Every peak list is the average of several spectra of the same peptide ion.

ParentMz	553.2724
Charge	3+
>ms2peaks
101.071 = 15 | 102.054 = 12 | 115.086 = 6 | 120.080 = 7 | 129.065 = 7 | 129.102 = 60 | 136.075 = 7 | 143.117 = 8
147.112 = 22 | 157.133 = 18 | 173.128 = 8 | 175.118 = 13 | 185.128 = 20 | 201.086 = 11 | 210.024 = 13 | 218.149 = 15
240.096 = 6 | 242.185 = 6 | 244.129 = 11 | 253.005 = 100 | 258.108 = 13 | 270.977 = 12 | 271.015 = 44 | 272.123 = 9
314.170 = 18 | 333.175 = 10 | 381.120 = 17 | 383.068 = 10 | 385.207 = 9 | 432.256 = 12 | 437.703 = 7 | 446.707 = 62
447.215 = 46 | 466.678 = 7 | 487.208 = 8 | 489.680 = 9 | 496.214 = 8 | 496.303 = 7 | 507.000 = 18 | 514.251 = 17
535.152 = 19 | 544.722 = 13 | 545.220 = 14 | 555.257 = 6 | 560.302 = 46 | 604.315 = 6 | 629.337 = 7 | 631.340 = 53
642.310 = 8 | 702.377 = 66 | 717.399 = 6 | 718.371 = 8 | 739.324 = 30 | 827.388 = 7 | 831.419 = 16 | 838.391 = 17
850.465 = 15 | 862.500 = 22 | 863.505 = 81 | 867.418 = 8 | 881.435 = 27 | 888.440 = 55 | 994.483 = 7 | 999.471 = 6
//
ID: IAEAEQQGEAALNDAK
How sure: 99%
Could also be: -
Modifications: none; Chemical formula: C68H112N20O28; Calculated monoisotopic mass: 1656.7955 Da; Intensity explained: 44%; Bond coverage: 14 of 15; Residues the ladder does not order: I1-A2
Fragment matches: y_1 at 147.11 | y_2 at 218.15 | y_3 at 333.18 | y_4 at 447.22 | y_5 at 560.30 | y_6 at 631.34 | y_7 at 702.38 | y_8 at 831.42 | y_9 at 888.44 | b_2 at 185.13 | b_3 at 314.17 | b_4 at 385.21 | b_5 at 514.25 | b_6 at 642.31 | b_8 at 827.39 | y_1-H2O at 129.10 | y_10-NH3 at 999.47 | a_2 at 157.13 | GEA-H2O internal at 240.10 | GEA internal at 258.11 | AEA internal at 272.12 | immonium Q at 101.07 | immonium E at 102.05

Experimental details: Sample species: Homo sapiens. Fragmentation was carried out by HCD.